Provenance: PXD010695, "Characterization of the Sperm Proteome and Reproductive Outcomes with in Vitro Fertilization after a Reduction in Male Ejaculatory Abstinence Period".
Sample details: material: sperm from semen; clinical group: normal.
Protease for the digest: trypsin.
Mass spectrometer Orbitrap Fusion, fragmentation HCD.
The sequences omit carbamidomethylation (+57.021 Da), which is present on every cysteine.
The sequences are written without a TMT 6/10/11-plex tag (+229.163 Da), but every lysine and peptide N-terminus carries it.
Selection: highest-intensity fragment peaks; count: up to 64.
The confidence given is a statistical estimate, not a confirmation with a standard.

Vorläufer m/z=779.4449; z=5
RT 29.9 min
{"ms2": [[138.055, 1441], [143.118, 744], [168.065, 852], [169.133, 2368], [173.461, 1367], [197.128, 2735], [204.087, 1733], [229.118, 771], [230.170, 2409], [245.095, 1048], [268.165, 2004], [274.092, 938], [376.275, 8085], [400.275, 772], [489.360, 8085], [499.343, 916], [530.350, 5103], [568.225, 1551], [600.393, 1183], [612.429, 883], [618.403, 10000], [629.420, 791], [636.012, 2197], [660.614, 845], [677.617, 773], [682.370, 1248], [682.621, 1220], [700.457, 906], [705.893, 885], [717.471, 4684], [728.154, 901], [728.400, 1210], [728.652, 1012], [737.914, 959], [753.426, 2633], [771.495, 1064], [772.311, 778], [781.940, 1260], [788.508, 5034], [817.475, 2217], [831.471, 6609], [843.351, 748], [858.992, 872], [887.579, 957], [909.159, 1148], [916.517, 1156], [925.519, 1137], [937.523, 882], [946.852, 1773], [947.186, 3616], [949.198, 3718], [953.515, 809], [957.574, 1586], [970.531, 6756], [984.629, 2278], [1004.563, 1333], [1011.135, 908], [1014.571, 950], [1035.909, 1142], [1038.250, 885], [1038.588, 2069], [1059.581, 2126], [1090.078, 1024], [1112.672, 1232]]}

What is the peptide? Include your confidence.
AVVLMSHLGRPDGVPM(ox)PDKYSLAPVAVELK
Estimated confidence: 99%
Other candidates: none

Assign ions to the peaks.
169.133 [int(VP-CO)], 197.128 [int(VP)], 229.118 [int(VE)], 230.170 [tag ion], 245.095 [int(PM(ox))], 268.165 [int(APV)], 376.275 [y1], 400.275 [b2], 489.360 [y2], 499.343 [b3], 600.393 [y3-H2O], 612.429 [b4], 618.403 [y3], 636.012 [b16(3+)], 717.471 [y4], 753.426 [b12(2+)], 781.940 [b13(2+)], 788.508 [y5], 831.471 [b14(2+)], 887.579 [y6], 909.159 [b21(3+)], 946.852 [b22(3+)], 947.186 [b22(3+) iso1], 953.515 [b16(2+)], 970.531 [b23(3+)], 984.629 [y7], 1035.909 [b25(3+)], 1059.581 [b26(3+)]

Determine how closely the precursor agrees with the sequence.
A theoretical m/z of 779.4458 puts the error at -1.2 ppm.